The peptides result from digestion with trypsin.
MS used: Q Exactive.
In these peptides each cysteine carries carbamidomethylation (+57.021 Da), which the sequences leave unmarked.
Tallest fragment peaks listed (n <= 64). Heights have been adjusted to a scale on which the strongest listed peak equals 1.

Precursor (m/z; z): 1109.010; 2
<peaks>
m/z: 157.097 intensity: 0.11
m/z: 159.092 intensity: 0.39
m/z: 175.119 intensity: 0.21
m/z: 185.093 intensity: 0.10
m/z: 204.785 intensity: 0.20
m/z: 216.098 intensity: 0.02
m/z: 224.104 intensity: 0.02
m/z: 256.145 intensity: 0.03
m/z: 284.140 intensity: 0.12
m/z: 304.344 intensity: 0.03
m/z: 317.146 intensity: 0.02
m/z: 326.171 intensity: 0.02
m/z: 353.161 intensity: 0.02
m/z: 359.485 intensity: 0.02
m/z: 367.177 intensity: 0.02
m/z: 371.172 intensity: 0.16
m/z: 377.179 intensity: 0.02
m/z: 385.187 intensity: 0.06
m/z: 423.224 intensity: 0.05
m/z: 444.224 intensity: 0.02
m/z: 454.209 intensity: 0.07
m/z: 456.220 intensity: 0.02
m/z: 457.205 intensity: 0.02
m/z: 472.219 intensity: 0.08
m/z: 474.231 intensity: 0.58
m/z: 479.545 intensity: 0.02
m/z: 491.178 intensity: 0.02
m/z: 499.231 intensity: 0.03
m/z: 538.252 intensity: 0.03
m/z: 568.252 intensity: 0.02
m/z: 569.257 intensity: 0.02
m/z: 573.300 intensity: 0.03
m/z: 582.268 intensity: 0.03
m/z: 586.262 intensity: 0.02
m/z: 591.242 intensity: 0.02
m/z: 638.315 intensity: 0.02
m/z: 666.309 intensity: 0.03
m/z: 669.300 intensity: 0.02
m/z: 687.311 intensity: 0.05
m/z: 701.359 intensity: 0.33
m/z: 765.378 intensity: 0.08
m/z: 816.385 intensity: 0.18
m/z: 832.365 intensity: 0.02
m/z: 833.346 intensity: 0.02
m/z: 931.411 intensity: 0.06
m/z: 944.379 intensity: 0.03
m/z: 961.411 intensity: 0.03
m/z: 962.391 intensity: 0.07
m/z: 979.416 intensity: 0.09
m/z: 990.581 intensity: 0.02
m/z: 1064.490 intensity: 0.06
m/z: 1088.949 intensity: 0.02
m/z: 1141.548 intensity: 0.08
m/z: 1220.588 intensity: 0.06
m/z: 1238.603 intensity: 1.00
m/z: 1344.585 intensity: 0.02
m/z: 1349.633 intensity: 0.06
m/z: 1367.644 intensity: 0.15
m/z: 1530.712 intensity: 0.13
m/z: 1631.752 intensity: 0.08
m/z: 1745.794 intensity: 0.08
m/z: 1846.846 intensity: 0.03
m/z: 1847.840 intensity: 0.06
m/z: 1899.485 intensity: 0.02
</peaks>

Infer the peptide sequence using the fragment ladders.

From precursor m/z 1109.010 and charge 2+, the neutral mass comes to 2216.005 Da.

Stepping through the y ions from the C-terminus, beginning from water plus a proton (19.018):
y1 175.119: +156.101 = R
y3 377.179: +202.060 = a gap that could be A + M, or D + S
y4 474.231: +97.052 = P
y5 573.300: +99.069 = V
y(n) 701.359: +128.059 = a gap that could be Q, or A + G
y(n) 816.385: +115.026 = D
y(n) 931.411: +115.026 = D
y(n) 1141.548: +210.137 = a gap that could be L/I + P
y(n) 1238.603: +97.055 = P
y(n) 1367.644: +129.041 = E
y(n) 1530.712: +163.068 = Y
y(n) 1631.752: +101.040 = T
y(n) 1745.794: +114.042 = N
y(n) 1846.846: +101.052 = T
What is left from the last y ion to MH+: 370.17 = an unassigned stretch

b series from the N-terminal end, starting value H+ (1.007):
b2 185.093: +184.086 = a gap that could be P + S
b3 371.172: +186.079 = W
b4 472.219: +101.047 = T
b5 586.262: +114.043 = N
b6 687.311: +101.049 = T
b8 979.416: +292.105 = a gap that could be E + Y

Sequence with mass gaps: [184.086]WTNTYEP[210.137]DD[128.059]VP[202.060]R.

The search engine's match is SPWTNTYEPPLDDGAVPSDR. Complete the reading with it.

SP weighs 184.085, for the gap of 184.086.
PL weighs 210.137, for the gap of 210.137.
GA weighs 128.059, for the gap of 128.059.
SD weighs 202.059, for the gap of 202.060.
Whole peptide: calculated 2216.002 Da, measured 2216.005.

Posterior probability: 99%
Fragment annotation:
175.12: y1
377.18: y3
474.23: y4
573.30: y5
701.36: y7
816.39: y8
931.41: y9
1141.55: y11
1238.60: y12
1367.64: y13
1530.71: y14
1631.75: y15
1745.79: y16
1846.85: y17
185.09: b2
371.17: b3
472.22: b4
586.26: b5
687.31: b6
979.42: b8
456.22: y4-H2O
457.21: y4-NH3
1220.59: y12-H2O
1349.63: y13-H2O
353.16: b3-H2O
454.21: b4-H2O
568.25: b5-H2O
669.30: b6-H2O
832.37: b7-H2O
833.35: b7-NH3
961.41: b8-H2O
962.39: b8-NH3
157.10: a2
444.22: a4
216.10: int TN
256.15: int PW-CO
284.14: int PW
317.15: int TNT
326.17: int PLD
367.18: int PWT-H2O
385.19: int PWT
423.22: int PPLD
499.23: int PWTN
538.25: int PPLDD
569.26: int PLDDGA
159.09: W immonium
1847.84: y17 iso1